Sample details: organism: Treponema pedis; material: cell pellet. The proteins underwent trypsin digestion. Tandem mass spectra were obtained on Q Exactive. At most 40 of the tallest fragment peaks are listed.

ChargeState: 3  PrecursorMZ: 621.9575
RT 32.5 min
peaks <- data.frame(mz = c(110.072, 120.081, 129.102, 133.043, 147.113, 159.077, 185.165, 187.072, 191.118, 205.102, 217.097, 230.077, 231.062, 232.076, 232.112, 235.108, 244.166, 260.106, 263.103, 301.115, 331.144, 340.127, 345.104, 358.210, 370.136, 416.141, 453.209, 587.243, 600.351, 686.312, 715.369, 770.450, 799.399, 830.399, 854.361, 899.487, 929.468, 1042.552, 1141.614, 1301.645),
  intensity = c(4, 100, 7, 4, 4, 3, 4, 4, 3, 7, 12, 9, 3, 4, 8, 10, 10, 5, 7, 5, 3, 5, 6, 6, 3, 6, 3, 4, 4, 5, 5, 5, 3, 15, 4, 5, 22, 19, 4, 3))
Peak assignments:
mz,ion
120.081,imm(F)
129.102,y1-H2O
133.043,imm(C(cam))
147.113,y1
230.077,int DN
231.062,int DD
232.076,int AC(+57.02)
232.112,int C(+57.02)V-CO
235.108,a2
244.166,y2
260.106,int C(+57.02)V
263.103,b2
301.115,int DNA
331.144,int AC(+57.02)V
345.104,int DDN
358.210,y3
416.141,int DDNA
600.351,y5
715.369,y6
830.399,y7
929.468,y8
1042.552,y9
1141.614,y10
1301.645,y11
Ranked matches:
1) FDDNAC(+57.02)VIVDDNKNPK (very strong)
PTMs: carbamidomethylation on C6
Molecular formula: C78H122N22O29S
Calculated mass: 1862.8469 Da
Precursor error: +2.0 ppm
Intensity explained: 79%
From protein: Large ribosomal subunit protein uL14 (rplN, S6A566)
Measured neutral mass: 1862.851 Da
Residues whose order the peaks leave open: F1-D2, D3-A5, N12-K13
Probable co-eluting peptide: DSHITNADIEIARPGEK, charge 3, m/z 622.65; its peaks: b3 340.127, b4 453.209, y7 770.450, b8 854.361